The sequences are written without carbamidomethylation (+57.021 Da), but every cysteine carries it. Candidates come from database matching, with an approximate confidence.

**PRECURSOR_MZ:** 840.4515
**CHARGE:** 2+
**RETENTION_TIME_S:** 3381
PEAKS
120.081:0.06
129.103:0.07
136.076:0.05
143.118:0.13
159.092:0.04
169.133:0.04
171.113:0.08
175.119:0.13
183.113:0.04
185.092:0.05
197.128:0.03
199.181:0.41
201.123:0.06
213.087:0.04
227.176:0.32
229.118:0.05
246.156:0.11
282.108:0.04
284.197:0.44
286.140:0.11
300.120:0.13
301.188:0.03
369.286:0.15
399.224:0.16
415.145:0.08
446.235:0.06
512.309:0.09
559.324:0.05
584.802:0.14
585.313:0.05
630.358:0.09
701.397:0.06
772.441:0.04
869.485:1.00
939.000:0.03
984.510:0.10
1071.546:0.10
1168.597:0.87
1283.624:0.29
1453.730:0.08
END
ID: LLGIDPSDPAAALAEAR
Reliability: 0.99
Modified residues: none; Error: -0.3 ppm; Cleavages seen: 13 of 16; Source protein: 4-alpha-glucanotransferase (malQ, Q0RPM8); Location: 66-82; Species: Frankia alni; Neutral mass: 1678.888 Da
Identified fragments:
  143.118 internal LG-CO
  171.113 internal LG
  175.119 y1+
  185.092 internal PS
  199.181 a2+
  201.123 internal ID-CO
  213.087 internal DP
  227.176 b2+
  229.118 internal ID
  246.156 y2+
  282.108 internal DPS-H2O
  284.197 b3+
  286.140 internal GID
  300.120 internal DPS
  399.224 internal LGID
  415.145 internal DPSD
  446.235 y4+
  512.309 b5+
  559.324 y5+
  584.802 y12++
  630.358 y6+
  701.397 y7+
  869.485 y9+
  984.510 y10+
  1071.546 y11+
  1168.597 y12+
  1283.624 y13+
  1453.730 y15+

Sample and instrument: The sample is from Frankia alni ACN14a. The peptides result from digestion with trypsin. The data come from Q Exactive.